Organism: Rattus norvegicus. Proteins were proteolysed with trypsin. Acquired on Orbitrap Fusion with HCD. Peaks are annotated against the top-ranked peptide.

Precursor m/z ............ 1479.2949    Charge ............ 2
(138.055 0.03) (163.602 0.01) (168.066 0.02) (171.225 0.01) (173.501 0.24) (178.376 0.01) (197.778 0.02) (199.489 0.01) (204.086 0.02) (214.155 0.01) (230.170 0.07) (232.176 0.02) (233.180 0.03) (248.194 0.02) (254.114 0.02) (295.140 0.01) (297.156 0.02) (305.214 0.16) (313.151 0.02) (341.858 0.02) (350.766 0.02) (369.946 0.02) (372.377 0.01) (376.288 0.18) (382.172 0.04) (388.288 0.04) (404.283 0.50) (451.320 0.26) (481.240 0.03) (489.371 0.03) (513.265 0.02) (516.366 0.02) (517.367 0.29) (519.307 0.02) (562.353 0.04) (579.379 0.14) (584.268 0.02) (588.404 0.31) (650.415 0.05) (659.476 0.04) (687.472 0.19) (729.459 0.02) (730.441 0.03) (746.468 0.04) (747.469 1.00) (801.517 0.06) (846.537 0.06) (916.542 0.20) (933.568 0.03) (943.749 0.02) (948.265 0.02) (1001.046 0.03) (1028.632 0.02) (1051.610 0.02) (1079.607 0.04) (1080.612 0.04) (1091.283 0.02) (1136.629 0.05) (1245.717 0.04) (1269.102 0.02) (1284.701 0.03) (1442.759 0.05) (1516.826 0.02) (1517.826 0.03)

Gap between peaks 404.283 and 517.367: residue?
The difference is 113.084, which corresponds to leucine or isoleucine (L/I), residue mass 113.084.

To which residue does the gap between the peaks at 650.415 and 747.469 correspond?
Observed difference: 97.054. Matching residue: proline (P). Residue mass: 97.053.

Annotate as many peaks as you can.
451.320 is y1, 579.379 is y2, 650.415 is y3, 747.469 is y4, 846.537 is y5, 933.568 is y6, 1245.717 is y9, 1516.826 is y12, 404.283 is b1, 517.367 is b2, 588.404 is b3, 687.472 is b4, 801.517 is b5, 916.542 is b6, 1079.607 is b7, 1136.629 is b8, 562.353 is y2-NH3, 729.459 is y4-H2O, 730.441 is y4-NH3, 376.288 is a1, 489.371 is a2, 659.476 is a4, 1051.610 is a7, 295.140 is PSQ-H2O internal, 297.156 is PAQ internal, 313.151 is PSQ internal, 584.268 is PSSPSQ internal, 305.214 is whole tag, 1080.612 is b7 iso1, 1517.826 is y12 iso1

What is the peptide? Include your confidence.
[TMTpro]-VIAVNDYGFGTPSSPSQSVPAQK[TMTpro] (99%)

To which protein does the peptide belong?
Sidekick cell adhesion molecule 2 (Sdk2, A0A0G2K999), residues 1903 to 1925.

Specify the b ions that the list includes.
b1, b2, b3, b4, b5, b6, b7 and b8.

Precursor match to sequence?
By calculation the m/z is 1479.2968, which means an error of -1.3 ppm.

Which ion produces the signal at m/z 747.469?
m/z 747.469: y4, the last 4 residues (PAQK), charge 1+.